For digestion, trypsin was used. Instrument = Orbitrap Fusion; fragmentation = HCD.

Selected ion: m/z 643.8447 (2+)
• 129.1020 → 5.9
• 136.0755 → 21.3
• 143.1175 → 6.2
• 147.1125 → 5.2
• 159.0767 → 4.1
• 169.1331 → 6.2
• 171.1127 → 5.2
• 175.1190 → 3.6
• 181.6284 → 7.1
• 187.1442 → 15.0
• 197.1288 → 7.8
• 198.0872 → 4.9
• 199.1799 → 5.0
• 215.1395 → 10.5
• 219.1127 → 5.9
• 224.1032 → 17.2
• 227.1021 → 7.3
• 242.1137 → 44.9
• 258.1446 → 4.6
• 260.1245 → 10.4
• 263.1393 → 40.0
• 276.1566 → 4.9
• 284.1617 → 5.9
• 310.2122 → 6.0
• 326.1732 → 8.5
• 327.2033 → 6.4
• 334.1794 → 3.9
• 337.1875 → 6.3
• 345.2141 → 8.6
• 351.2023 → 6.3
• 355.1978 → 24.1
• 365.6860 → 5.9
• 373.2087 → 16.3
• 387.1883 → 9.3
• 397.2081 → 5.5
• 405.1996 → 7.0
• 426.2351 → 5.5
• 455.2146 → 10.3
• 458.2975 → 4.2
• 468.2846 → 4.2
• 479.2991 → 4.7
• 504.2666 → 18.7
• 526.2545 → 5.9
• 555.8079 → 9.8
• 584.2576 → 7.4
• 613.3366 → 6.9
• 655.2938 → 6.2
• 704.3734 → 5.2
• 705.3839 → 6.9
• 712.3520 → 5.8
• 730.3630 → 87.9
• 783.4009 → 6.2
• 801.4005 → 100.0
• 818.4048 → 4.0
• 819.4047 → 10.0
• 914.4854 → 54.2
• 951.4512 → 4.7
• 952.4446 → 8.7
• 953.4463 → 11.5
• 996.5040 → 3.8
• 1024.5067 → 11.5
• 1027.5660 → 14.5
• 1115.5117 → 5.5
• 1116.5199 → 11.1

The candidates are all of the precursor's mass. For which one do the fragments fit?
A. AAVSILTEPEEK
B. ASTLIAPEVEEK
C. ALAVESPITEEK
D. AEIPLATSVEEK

ASTLIAPEVEEK, labeled B.

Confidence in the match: 99%
Assigned peaks:
* 801.4005 = y7
* 730.3630 = y6
* 914.4854 = y8
* 242.1137 = b3-H2O
* 355.1978 = b4-H2O
* 504.2666 = y4
* 373.2087 = b4
* 187.1442 = int TL-CO
* 1027.5660 = y9
* 215.1395 = int TL
* 260.1245 = b3
* 455.2146 = int PEVE
* 555.8079 = y10-H2O 2+
* 387.1883 = y3-H2O
* 345.2141 = a4
* 326.1732 = int PEV
* 197.1288 = int TL-H2O
* 584.2576 = int PEVEE
* 227.1021 = int PE
* 405.1996 = y3
* 129.1020 = y1-H2O
* 365.6860 = y6 2+
* 712.3520 = y6-H2O
* 397.2081 = int APEV
* 147.1125 = y1
* 276.1566 = y2
* 258.1446 = y2-H2O
* 468.2846 = b5-H2O
* 159.0767 = b2